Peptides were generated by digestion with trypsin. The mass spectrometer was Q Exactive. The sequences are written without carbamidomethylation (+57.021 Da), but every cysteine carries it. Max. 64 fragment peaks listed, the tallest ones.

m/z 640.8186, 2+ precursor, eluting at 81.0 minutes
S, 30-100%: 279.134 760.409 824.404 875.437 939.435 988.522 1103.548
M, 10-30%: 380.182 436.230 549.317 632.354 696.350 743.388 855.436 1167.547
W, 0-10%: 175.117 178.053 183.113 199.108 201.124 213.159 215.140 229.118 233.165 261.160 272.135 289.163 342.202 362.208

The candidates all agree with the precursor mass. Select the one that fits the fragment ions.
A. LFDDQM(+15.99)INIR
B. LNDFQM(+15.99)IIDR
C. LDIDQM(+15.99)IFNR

Candidate C: LDIDQM(+15.99)IFNR. Ion types: b and y; matched: 3 for A, 2 for B and 10 for C.

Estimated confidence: 99%
Fragment matches:
175.12 y1
201.12 a2
229.12 b2
233.17 internal-IF-CO
261.16 internal-IF
272.14 y2-NH3
289.16 y2
342.20 b3
436.23 y3
549.32 y4
632.35 y5-CH4SO
696.35 y5
760.41 y6-CH4SO
824.40 y6
875.44 y7-CH4SO
939.44 y7
988.52 y8-CH4SO
1103.55 y9-CH4SO
1167.55 y9